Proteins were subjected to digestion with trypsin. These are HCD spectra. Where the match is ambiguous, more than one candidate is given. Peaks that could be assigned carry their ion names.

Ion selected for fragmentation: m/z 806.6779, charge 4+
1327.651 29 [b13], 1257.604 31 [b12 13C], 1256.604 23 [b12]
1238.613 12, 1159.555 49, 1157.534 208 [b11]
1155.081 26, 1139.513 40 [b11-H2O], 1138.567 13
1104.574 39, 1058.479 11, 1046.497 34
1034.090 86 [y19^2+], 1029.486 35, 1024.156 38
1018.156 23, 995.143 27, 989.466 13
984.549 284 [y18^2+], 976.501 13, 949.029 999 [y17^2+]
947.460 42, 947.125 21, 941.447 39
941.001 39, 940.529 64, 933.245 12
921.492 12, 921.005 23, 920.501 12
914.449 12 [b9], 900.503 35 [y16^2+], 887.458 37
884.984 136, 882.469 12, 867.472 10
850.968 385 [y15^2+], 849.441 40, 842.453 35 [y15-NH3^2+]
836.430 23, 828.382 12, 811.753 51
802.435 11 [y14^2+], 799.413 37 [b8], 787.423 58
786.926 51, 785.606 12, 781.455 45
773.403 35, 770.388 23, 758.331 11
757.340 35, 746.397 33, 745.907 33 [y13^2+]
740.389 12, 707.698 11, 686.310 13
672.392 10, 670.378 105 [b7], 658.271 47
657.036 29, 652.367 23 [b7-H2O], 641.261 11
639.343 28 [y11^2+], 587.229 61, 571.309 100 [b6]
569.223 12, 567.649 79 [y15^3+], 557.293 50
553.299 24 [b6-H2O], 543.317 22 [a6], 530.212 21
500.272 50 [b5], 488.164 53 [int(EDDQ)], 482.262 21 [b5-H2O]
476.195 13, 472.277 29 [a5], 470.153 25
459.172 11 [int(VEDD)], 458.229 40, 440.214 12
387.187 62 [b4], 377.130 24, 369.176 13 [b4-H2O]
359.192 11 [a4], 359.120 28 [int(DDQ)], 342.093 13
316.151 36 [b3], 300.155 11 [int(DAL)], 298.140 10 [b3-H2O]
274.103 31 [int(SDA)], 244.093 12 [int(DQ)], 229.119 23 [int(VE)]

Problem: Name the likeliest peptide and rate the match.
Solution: LSDALAVEDDQVAPVPLNVVETSSSVRERK [0.99]

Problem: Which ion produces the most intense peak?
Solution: That's y17^2+ at m/z 949.029, in other words the last 17 residues (PVPLNVVETSSSVRERK), charge 2+.

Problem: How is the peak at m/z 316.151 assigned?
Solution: The peak at m/z 316.151 is the ion b3, which here means the first 3 residues (LSD), charge 1+.